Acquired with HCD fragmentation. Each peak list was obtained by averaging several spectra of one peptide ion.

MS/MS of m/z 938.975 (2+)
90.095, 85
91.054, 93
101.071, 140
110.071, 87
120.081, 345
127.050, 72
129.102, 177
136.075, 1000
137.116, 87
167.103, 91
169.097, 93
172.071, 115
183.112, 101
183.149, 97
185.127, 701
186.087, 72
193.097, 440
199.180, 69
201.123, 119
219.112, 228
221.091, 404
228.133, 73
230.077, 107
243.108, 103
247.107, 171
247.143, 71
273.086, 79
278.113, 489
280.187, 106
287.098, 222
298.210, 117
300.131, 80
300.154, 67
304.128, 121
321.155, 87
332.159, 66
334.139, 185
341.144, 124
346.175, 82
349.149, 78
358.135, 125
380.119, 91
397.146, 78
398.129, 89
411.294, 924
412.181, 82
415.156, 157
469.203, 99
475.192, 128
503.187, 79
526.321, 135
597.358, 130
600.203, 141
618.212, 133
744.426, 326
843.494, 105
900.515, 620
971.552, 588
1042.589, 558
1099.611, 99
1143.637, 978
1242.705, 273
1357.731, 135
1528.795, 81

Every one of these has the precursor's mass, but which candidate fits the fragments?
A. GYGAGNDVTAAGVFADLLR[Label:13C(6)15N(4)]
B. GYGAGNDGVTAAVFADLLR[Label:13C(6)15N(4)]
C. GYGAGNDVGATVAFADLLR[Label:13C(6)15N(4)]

A
The b and y ion matches total 17 for A, 13 for B and 13 for C.

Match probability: 99%
Peak assignments: 136.075 imm. Y, 1143.637 y11, 411.294 y3, 185.127 y1, 900.515 y8, 971.552 y9, 1042.589 y10, 278.113 b3, 193.097 a2, 221.091 b2, 120.081 imm. F, 744.426 y6, 1242.705 y12, 219.112 int FA, 287.098 int GND, 334.139 int FAD, 1357.731 y13, 526.321 y4, 618.212 b7-NH3, 597.358 y5, 358.135 int AGND, 201.123 int VT, 298.210 y2, 172.071 int GN, 230.077 int ND, 843.494 y7, 243.108 int AGN, 183.112 int VT-H2O, 321.155 a4, 1528.795 y15, 300.131 int GAGN, 503.187 b6-NH3, 349.149 b4, 228.133 int AGV, 186.087 int GAG, 247.143 int VF, 300.154 int ADL